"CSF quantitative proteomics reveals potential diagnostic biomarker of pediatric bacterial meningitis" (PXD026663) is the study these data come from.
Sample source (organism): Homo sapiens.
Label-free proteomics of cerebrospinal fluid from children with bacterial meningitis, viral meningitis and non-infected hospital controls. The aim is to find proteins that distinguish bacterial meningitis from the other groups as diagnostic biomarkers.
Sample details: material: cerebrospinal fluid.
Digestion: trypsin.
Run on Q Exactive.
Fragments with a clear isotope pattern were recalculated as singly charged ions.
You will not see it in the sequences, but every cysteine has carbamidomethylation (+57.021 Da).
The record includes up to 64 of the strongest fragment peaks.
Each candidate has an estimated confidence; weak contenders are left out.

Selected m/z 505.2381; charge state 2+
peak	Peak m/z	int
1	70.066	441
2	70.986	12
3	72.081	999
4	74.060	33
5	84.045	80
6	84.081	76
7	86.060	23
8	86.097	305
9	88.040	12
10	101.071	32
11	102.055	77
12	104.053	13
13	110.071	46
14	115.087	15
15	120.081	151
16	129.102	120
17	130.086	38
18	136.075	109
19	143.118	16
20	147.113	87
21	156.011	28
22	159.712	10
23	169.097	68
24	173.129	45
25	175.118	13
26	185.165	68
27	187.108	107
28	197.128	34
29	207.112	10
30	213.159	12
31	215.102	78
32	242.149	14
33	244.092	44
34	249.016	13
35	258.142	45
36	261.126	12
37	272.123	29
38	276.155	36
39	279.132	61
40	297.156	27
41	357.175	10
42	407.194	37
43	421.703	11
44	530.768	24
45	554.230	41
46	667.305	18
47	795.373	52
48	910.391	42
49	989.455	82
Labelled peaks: 147.11 y1, 276.16 y2, 407.19 y3, 795.37 y6, 910.39 y7, 215.10 b2, 129.10 y1-H2O, 130.09 y1-NH3, 258.14 y2-H2O, 187.11 a2, 72.08 V immonium, 84.05 E-H2O immonium, 84.08 K-NH3 immonium, 88.04 D immonium, 102.06 E immonium, 104.05 M immonium
Possible sequences:
1. VDMKEMEK, probability 75%
2. anything else, probability 25%
Precursor neutral mass: 1008.462 Da